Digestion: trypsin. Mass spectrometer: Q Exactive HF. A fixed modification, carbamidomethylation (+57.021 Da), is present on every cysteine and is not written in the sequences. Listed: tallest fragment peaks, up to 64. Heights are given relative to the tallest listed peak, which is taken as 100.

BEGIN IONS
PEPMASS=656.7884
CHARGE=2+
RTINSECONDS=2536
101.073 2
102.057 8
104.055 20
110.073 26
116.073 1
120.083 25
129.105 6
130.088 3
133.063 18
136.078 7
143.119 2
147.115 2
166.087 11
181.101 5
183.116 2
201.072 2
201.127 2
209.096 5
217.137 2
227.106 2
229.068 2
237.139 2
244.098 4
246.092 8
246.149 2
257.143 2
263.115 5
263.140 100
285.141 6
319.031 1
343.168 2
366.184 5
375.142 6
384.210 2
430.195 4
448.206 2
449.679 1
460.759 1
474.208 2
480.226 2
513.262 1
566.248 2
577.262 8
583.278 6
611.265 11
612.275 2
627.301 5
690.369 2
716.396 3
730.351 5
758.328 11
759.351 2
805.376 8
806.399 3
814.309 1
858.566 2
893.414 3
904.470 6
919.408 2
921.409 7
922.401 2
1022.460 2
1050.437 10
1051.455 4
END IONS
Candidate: MNEVHFYEPF
Assignment confidence: 0.99
Matched intensity: 58% | Bonds covered: 7 of 9 | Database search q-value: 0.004 | Residues the ladder does not order: M1-N2, E3-V4
Marked peaks: 104.06 = imm M | 110.07 = imm H | 120.08 = imm F | 136.08 = imm Y | 166.09 = y1 | 229.07 = b2-NH3 | 246.09 = b2 | 263.14 = y2 | 474.21 = b4 | 480.23 = int NEVH | 611.27 = b5 | 758.33 = b6 | 921.41 = b7 | 1050.44 = b8